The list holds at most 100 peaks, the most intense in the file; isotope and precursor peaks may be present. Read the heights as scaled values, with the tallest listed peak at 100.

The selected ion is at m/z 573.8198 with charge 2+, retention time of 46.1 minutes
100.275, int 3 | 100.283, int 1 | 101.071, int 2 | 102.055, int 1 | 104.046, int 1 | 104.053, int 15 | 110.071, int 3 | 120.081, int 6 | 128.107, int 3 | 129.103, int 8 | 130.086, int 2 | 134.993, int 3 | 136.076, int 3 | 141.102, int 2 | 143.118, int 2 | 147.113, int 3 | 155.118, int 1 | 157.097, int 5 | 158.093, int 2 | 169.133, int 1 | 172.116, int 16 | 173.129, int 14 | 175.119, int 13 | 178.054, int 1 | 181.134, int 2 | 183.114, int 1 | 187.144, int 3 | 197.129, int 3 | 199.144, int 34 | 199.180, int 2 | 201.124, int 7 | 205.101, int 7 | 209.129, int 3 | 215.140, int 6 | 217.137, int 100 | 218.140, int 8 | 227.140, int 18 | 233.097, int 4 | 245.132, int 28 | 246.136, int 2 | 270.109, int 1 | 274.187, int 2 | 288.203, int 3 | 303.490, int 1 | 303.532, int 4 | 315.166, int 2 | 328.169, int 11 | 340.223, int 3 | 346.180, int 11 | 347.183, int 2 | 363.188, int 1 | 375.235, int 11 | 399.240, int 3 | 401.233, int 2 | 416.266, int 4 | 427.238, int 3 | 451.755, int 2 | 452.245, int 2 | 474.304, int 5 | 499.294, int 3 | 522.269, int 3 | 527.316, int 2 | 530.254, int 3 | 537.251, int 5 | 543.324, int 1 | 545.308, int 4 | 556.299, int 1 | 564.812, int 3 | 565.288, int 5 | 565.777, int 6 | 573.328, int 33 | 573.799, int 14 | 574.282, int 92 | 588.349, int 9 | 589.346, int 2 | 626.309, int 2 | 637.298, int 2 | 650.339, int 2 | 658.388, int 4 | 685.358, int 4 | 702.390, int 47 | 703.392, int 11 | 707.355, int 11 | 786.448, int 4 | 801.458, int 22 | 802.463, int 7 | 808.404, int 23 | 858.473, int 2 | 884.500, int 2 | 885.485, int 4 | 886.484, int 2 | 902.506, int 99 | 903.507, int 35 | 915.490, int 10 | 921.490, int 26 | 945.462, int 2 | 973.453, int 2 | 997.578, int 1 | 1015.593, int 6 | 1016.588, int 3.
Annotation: y1 +R (175.119), y2 +L (288.203), y3 +S (375.235), y4 +V (474.304), y5 +N (588.349), y6 +N (702.390), y7 +V (801.458), y7^2+ (401.233), y8 +T (902.506), y8^2+ (451.755), y9 +I (1015.593), b2 +MI (245.132), b3 +T (346.180), y1-NH3 (158.093), y6-NH3 (685.358), y8-H2O (884.500), y8-NH3 (885.485), y9-H2O (997.578), y9-H2O^2+ (499.294), b3-H2O (328.169), b4-H2O (427.238), a2 (217.137), prec-H2O^2+ (564.812), int(TV-CO) (173.129), int(TV-H2O) (183.114), int(IT-CO) (187.144), int(IT-H2O) (197.129), int(TV) (201.124), int(IT) (215.140), int(TVN) (315.166), imm(M) (104.053), a2 13C (218.140), b2 13C (246.136), b3 13C (347.183), y6 13C (703.392), y7 13C (802.463), y8-NH3 13C (886.484), y8 13C (903.507), y9 13C (1016.588)
Shortlist:
* MITVNNVSLR: 0.99
Formula: C48H87N15O15S
Precursor error: +2.1 ppm
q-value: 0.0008
Precursor neutral mass: 1145.625 Da
Likely also present: TMEQLEGALR (2+, m/z 574.29): b2 (233.097), y5 (545.308), y6 (658.388), y7 (786.448), y8 (915.490)

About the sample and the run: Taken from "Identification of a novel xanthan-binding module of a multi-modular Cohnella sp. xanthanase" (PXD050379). The origin of the sample is Cohnella sp. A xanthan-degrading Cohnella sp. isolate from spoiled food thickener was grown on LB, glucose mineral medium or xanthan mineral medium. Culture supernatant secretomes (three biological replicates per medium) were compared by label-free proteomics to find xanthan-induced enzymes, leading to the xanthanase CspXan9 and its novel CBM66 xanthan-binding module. Conditions of this sample: strain: 56 VKM B-36720; genome: JAZDQE000000000; material: culture supernatant (secretome); extract: in-gel tryptic digest. The digesting enzyme was trypsin. Recorded with HCD fragmentation (instrument: Q Exactive HF).